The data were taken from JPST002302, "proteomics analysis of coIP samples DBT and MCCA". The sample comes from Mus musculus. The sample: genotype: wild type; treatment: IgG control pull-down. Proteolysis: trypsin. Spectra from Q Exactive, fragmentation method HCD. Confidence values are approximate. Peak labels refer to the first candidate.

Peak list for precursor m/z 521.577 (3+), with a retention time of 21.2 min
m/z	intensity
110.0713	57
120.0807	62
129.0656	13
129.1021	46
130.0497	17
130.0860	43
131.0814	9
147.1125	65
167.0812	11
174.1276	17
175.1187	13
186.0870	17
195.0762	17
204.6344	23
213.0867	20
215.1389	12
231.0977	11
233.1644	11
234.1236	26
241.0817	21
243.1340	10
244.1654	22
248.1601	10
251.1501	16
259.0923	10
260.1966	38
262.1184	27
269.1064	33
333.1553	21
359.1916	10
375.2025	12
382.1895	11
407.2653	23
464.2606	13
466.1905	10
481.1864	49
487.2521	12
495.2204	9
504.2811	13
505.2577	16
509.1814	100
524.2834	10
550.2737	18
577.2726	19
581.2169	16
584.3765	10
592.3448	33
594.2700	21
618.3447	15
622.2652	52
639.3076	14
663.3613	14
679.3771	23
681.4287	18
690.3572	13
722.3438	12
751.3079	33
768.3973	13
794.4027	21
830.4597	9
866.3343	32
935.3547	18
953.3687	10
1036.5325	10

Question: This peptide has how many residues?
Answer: It contains 13 residues.

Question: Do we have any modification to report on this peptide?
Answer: No, none to report.

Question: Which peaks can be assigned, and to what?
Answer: 110.0713 -> H immonium; 120.0807 -> F immonium; 129.1021 -> y_1-H2O; 130.0860 -> y_1-NH3; 147.1125 -> y_1; 186.0870 -> int AN; 215.1389 -> int LE-CO; 231.0977 -> a_2; 234.1236 -> int NF-CO; 241.0817 -> b_2-H2O; 243.1340 -> int LE; 251.1501 -> int HL; 259.0923 -> b_2; 260.1966 -> y_2; 262.1184 -> int NF; 269.1064 -> int MH; 333.1553 -> int ANF; 375.2025 -> int NFI; 382.1895 -> int MHL; 407.2653 -> y_3; 495.2204 -> int HLED; 504.2811 -> y_4-NH3; 509.1814 -> b_4-H2O; 592.3448 -> y_5; 622.2652 -> b_5-H2O; 679.3771 -> y_6; 751.3079 -> b_6-H2O; 794.4027 -> y_7; 866.3343 -> b_7-H2O; 953.3687 -> b_8-H2O; 1036.5325 -> y_9

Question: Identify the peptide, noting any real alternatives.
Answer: EEMHLEDSANFIK
Certainty: 99%
Could also be: nothing close

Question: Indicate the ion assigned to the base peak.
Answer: The peak at m/z 509.1814 is assigned to b_4-H2O, which represents the first 4 residues (EEMH), charge 1+ after loss of water.

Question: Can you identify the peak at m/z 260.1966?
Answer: m/z 260.1966, ion y_2, the last 2 residues (IK), charge 1+.

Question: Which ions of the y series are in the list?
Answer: y1, y2, y3, y5, y6, y7 and y9.

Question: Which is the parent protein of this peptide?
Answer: Sarcoplasmic/endoplasmic reticulum calcium ATPase 2 (Atp2a2, O55143), residues 573 to 585.